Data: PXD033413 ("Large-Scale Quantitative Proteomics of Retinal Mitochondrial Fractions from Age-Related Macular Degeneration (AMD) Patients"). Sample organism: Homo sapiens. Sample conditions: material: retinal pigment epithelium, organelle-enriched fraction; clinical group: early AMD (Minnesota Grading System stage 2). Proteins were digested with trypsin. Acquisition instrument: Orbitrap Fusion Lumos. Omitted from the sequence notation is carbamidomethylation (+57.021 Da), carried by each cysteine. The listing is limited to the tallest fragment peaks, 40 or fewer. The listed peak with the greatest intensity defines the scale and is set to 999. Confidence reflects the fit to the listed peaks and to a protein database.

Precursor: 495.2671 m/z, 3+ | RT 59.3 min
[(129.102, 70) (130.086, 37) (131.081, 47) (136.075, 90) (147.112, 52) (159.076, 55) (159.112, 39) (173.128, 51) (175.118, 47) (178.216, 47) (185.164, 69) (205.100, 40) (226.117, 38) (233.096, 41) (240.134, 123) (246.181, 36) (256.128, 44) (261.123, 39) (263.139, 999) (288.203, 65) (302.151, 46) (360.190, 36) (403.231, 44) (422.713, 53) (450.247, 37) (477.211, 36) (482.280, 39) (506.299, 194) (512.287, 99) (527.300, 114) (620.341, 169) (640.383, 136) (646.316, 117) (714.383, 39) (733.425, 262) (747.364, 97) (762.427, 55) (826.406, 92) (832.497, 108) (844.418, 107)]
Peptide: KPPGFLPTNEDRL 99%
Mods: none
Formula: C67H106N18O20
Monoisotopic mass: 1482.7831 Da
Share of listed intensity explained: 25%
Cleavages seen: 6 of 12
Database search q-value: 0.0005
Protein match: Sodium/iodide cotransporter (SLC5A5, Q92911)
Species: Homo sapiens
Residues whose order the peaks leave open: K1-F5, N9-E10, R12-L13
Fragment annotation:
* 288.203 = y2
* 302.151 = PGF internal
* 403.231 = y3
* 422.713 = y7(2+)
* 512.287 = PPGFL internal
* 527.300 = b5
* 640.383 = b6
* 646.316 = y5
* 747.364 = y6
* 826.406 = y7-18
* 844.418 = y7